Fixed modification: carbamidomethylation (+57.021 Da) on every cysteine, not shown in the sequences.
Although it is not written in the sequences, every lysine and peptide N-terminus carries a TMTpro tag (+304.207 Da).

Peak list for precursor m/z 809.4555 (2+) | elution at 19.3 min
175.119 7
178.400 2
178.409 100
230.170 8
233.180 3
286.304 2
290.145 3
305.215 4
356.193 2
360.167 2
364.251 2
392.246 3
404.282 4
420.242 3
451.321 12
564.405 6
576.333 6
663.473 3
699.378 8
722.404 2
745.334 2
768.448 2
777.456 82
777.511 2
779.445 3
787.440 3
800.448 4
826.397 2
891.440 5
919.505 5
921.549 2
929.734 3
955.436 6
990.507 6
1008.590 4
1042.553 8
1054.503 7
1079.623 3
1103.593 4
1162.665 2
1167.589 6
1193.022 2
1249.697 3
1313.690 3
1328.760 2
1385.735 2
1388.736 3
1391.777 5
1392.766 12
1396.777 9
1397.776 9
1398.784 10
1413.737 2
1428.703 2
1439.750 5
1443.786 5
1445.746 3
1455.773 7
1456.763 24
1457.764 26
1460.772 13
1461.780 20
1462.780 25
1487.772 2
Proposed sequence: SM(+15.99)ASEEVLK
Reliability: good, 90%
Mods: oxidation on M2; Chemical formula: C57[13C]14H122N12[15N]4O23S; Precursor error: +1.5 ppm; Matched intensity: 30%; Backbone bonds with an ion: 7 of 8; Protein: Nuclear pore complex protein Nup50 (NUP50, Q9UKX7); Residues: 28-36; Termini: one end was not made by the enzyme; Order not shown by the fragments: S4-E5
Annotation: 451.321 (y1); 564.405 (y2); 663.473 (y3); 1008.590 (y6); 1079.623 (y7); 392.246 (b1); 826.397 (b5); 955.436 (b6); 1054.503 (b7); 1167.589 (b8); 1162.665 (y8-CH4SO); 891.440 (b6-CH4SO); 990.507 (b7-CH4SO); 1103.593 (b8-CH4SO); 364.251 (a1); 777.456 (precursor-CH4SO 2+); 800.448 (precursor-H2O 2+); 305.215 (tag ion)

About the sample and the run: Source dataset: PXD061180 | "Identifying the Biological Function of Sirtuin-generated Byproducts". Origin (species): Homo sapiens. Recorded for this sample: strain: HCT116; material: cell lysate; extract: soluble fraction after 48-58 °C heat gradient; multiplexed treatments: water control, O-acetyl-ADP-ribose, ADP-ribose, nicotinamide, NAD, AMP (1 mM each). Enzymatic digestion was performed using trypsin. The instrument in this experiment was Orbitrap Fusion Lumos; ions were fragmented by HCD.